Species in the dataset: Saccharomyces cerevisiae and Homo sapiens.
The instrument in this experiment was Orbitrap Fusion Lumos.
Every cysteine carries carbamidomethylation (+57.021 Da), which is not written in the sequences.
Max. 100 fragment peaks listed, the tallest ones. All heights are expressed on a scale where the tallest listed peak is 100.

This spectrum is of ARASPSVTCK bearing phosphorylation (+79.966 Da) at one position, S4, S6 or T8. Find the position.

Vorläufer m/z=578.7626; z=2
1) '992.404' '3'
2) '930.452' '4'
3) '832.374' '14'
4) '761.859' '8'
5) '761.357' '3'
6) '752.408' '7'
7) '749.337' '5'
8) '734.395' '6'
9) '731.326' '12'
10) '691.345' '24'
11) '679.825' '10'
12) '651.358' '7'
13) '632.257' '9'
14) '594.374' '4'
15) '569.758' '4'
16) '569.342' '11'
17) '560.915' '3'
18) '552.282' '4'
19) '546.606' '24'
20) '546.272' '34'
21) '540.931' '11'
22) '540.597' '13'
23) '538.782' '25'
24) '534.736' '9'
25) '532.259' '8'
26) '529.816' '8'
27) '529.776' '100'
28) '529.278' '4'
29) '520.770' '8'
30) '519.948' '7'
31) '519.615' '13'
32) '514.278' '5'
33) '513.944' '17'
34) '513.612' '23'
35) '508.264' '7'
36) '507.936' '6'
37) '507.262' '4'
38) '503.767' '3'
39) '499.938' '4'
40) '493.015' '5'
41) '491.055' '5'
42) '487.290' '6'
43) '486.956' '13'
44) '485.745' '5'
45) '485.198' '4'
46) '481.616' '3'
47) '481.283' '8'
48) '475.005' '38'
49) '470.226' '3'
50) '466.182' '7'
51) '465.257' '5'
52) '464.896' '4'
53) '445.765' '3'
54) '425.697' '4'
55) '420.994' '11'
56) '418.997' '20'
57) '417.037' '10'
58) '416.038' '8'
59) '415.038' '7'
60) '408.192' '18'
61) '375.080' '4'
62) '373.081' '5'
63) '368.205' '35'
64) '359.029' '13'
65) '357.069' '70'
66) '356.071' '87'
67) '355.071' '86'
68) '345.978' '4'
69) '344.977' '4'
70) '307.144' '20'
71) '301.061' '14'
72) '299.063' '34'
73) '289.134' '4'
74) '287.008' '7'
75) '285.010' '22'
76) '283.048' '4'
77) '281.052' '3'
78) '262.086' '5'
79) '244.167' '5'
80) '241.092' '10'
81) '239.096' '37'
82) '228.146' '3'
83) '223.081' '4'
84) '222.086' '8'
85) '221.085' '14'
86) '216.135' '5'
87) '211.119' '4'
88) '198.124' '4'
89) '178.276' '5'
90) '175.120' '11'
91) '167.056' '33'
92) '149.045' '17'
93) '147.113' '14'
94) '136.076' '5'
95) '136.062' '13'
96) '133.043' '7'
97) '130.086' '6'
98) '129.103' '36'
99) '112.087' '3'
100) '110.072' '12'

The site turns out to be S4: ARAS[+79.9663]PSVTCK. The ions b4 at 466.182 and y6 at 691.345 fit S4 and not S6. ion(s): y3 at 408.192, b4 at 466.182 and y6 at 691.345 | fits: S4 | does not fit: T8.

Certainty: near certain, 99%
Fragment matches:
m/z 112.087: imm(R-NH3)
m/z 129.103: y1-H2O
m/z 130.086: y1-NH3
m/z 133.043: imm(C(cam))
m/z 147.113: y1
m/z 211.119: b2-NH3
m/z 228.146: b2
m/z 289.134: y5-NH3 2+
m/z 307.144: y2
m/z 368.205: b4-H3PO4
m/z 408.192: y3
m/z 425.697: b8 2+
m/z 465.257: b5-H3PO4
m/z 466.182: b4
m/z 507.262: y4
m/z 529.776: precursor-H3PO4 2+
m/z 534.736: y9-NH3 2+
m/z 569.758: precursor-H2O 2+
m/z 632.257: b6-H2O
m/z 651.358: b7-H3PO4
m/z 691.345: y6
m/z 731.326: b7-H2O
m/z 749.337: b7
m/z 752.408: b8-H3PO4
m/z 832.374: b8-H2O
m/z 992.404: b9-H2O